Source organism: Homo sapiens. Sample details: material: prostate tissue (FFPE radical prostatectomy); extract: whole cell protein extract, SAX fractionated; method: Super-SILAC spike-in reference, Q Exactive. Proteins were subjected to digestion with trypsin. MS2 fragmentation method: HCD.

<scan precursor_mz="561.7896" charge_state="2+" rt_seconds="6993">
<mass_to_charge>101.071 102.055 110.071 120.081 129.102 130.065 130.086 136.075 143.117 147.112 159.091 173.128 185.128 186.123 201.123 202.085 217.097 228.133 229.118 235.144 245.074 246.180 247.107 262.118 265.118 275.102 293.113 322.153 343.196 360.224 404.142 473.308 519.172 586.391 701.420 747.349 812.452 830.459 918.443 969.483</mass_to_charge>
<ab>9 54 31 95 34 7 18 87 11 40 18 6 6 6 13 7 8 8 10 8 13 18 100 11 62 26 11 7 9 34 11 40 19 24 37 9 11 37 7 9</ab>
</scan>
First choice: EYQ[+0.9840]DLLNVK (99%)
Modified residues: deamidation on Q3
Chemical formula: C50H79N11O18
Matched intensity: 62%
Residues whose order the peaks leave open: E1-Y2
Assignments: 102.055 [a_1] | 129.102 [y_1-H2O] | 130.086 [y_1-NH3] | 136.075 [immonium Y] | 147.112 [y_1] | 201.123 [DL-CO internal] | 228.133 [LN internal] | 229.118 [DL internal] | 246.180 [y_2] | 265.118 [a_2] | 275.102 [b_2-H2O] | 293.113 [b_2] | 343.196 [y_3-NH3] | 360.224 [y_3] | 404.142 [b_3-H2O] | 473.308 [y_4] | 519.172 [b_4-H2O] | 586.391 [y_5] | 701.420 [y_6] | 812.452 [y_7-H2O] | 830.459 [y_7]